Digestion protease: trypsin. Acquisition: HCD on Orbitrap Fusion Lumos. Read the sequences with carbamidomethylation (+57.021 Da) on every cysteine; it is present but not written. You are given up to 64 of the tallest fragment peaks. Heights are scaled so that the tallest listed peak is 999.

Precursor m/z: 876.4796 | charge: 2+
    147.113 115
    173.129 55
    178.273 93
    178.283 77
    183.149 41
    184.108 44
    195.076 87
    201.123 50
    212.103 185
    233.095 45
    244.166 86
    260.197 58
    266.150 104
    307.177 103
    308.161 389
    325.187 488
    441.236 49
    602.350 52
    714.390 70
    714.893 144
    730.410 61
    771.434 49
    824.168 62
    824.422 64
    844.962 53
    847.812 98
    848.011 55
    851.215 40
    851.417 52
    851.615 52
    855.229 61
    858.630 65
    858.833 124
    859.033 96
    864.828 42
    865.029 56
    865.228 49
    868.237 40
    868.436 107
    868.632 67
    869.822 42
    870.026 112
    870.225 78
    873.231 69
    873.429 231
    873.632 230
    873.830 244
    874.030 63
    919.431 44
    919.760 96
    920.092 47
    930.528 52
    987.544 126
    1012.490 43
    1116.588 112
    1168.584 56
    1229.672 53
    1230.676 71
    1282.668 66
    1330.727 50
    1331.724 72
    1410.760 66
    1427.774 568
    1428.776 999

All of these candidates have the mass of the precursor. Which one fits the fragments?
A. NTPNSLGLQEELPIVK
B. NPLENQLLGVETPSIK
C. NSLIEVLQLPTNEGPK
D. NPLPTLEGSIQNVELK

D, that is, NPLPTLEGSIQNVELK. Counting the matched b and y ions gives 1 for A, 6 for B, 2 for C and 13 for D.

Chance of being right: 99%
Identified fragments: y1 147.113 | a2 184.108 | b2-NH3 195.076 | b2 212.103 | y2 260.197 | b3-H2O 307.177 | b3-NH3 308.161 | b3 325.187 | internal PTLE 441.236 | y5 602.350 | y13(2+) 714.390 | y6 730.410 | y8 930.528 | y9 987.544 | y10 1116.588 | y11 1229.672 | y11 isotope 1230.676 | y12 1330.727 | y12 isotope 1331.724 | y13-NH3 1410.760 | y13 1427.774